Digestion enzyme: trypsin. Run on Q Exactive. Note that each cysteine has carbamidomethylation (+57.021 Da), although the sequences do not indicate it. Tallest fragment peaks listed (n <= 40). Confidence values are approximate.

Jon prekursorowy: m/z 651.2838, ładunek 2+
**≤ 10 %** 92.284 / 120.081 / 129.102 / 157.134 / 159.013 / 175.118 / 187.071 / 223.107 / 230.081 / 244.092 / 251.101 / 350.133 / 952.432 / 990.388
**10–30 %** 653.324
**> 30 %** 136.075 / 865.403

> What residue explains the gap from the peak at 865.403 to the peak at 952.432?
Between the peaks lies a gap of 87.029, matching serine (S), for which the residue mass is 87.032.

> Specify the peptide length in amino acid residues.
11 residues.

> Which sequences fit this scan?
ADYSPDSVEYR, 0.99

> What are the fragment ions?
136.075: Y immonium
175.118: y1
187.071: b2
223.107: int YS-CO
251.101: int YS
350.133: b3
653.324: y5
865.403: y7
952.432: y8

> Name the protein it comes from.
Probable bifunctional purine synthesis protein (THAPSDRAFT_28330, B8C300, Thalassiosira pseudonana), residues 391 to 401.

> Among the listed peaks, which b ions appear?
b2 and b3.

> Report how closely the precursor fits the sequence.
The mass error is -3.2 ppm, as the calculated m/z is 651.2859.

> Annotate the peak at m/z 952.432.
At m/z 952.432 the ion is y8, which denotes the last 8 residues (SPDSVEYR), charge 1+.